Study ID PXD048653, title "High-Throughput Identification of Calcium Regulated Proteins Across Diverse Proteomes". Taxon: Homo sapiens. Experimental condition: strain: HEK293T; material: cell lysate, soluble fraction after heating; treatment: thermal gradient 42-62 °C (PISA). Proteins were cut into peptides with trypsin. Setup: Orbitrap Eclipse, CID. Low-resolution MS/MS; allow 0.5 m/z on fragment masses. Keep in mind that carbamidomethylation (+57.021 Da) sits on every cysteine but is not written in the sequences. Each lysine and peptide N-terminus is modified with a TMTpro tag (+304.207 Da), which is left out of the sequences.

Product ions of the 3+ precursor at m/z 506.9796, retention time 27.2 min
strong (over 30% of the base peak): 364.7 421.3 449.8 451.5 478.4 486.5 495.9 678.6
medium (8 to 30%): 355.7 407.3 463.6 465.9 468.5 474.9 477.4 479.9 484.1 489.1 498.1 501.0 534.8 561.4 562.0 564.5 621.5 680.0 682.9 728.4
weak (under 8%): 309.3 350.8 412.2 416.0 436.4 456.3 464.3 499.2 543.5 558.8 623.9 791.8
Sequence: HTGQIGGLK 99%
Modifications: only the fixed ones
Mass error: -0.4 ppm
Bonds covered: 6 of 8
Source protein: Threonine--tRNA ligase, mitochondrial (TARS2, Q9BW92)
Peak annotations: 364.7 -> b4²⁺; 421.3 -> b5²⁺; 449.8 -> b6²⁺; 451.5 -> y1; 478.4 -> b7²⁺; 489.1 -> y7²⁺; 501.0 -> prec-H2O³⁺; 534.8 -> b8²⁺; 543.5 -> b2; 564.5 -> y2; 621.5 -> y3; 678.6 -> y4; 728.4 -> b4